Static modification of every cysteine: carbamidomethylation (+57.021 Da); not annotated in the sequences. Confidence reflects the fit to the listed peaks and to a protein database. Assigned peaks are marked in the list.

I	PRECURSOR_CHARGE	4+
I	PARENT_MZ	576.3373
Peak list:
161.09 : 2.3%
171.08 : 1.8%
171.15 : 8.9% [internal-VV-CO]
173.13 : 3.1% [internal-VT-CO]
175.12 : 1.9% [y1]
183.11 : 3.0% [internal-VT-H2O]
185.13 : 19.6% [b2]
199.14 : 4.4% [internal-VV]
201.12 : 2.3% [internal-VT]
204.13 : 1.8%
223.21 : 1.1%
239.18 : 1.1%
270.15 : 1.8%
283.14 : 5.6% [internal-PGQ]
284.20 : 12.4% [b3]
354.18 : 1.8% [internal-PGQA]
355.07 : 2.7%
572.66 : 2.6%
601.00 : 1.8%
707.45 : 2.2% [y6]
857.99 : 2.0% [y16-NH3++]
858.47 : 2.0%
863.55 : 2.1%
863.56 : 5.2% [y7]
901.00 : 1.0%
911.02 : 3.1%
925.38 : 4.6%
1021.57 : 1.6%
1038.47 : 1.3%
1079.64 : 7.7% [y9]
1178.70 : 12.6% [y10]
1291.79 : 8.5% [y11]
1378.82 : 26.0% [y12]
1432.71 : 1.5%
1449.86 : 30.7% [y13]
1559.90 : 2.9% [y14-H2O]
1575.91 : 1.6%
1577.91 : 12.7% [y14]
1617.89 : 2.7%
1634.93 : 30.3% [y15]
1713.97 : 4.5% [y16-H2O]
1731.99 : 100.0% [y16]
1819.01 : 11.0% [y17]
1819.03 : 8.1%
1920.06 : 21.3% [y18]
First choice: AIVVTSPGQASLVTDRPLPKPR (0.99)
Mods: none
Error: +1.4 ppm
Bonds covered: 15 of 21

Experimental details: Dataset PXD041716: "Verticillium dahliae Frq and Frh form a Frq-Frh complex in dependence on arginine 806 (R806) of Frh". Biological source: Verticillium dahliae JR2. The digestion used trypsin. Run on Q Exactive HF. Peaks come from MaxQuant's processed lists, in which most multiply charged fragments are given as 1+.